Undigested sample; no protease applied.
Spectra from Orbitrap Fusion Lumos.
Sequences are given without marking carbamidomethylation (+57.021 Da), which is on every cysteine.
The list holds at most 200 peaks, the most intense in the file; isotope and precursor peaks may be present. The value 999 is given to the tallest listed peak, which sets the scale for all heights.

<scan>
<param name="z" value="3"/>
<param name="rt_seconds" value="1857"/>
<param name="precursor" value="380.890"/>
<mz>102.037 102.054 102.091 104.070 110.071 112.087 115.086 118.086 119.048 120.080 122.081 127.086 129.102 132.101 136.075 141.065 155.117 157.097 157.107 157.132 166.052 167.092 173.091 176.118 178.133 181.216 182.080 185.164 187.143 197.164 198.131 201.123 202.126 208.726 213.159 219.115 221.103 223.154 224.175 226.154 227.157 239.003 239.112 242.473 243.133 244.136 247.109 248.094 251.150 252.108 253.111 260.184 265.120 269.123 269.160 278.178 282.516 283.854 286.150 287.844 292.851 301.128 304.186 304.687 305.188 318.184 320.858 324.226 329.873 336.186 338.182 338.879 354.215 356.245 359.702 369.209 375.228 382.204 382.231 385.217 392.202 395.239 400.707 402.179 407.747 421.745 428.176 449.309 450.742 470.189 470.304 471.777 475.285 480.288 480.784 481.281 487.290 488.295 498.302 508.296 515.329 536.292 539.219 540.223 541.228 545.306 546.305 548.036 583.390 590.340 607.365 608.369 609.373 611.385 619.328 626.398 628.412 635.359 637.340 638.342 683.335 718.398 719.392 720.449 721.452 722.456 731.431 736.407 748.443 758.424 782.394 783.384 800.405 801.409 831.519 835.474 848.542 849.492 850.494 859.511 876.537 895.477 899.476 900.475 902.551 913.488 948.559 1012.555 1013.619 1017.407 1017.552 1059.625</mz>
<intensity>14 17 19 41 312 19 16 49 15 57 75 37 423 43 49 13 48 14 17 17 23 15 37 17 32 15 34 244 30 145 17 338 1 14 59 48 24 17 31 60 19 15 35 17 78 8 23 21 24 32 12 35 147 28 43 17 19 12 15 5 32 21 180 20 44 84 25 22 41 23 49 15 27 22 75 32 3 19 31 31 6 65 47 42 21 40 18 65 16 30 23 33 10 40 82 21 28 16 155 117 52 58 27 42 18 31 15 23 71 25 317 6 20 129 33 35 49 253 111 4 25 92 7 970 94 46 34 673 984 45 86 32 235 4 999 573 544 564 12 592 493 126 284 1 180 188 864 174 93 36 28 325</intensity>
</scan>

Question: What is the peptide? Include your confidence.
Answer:
  KLVERLHM[Oxidation]V, secure

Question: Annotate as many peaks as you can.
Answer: 102.05 E immonium, 110.07 H immonium, 112.09 R-17 immonium, 118.09 y1, 201.12 y2-64, 202.13 y2-64 13C, 224.18 b2-18, 247.11 y2-18, 265.12 y2, 304.19 y5-64^2, 304.69 y5-64^2 13C, 324.23 b3-17, 336.19 y5^2, 338.18 y3-64, 400.71 y6^2, 402.18 y3, 607.37 y5-64, 608.37 y5-64 13C, 609.37 b5-17, 626.40 b5, 736.41 y6-64, 782.39 y6-18, 783.38 y6-17, 800.41 y6, 801.41 y6 13C, 835.47 y7-64, 848.54 a7, 859.51 b7-17, 876.54 b7, 899.48 y7, 900.48 y7 13C, 948.56 y8-64, 1012.56 y8

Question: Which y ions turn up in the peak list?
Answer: y1, y2, y3, y5, y6, y7 and y8.

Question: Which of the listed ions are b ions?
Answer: b5 and b7.

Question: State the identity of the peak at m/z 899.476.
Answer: The signal at m/z 899.476 is annotated y7: the last 7 residues (VERLHMV), charge 1+.

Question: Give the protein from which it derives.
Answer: SWI/SNF-related matrix-associated actin-dependent regulator of chromatin subfamily A member 5 (SMARCA5, O60264, Homo sapiens), residues 379 to 387.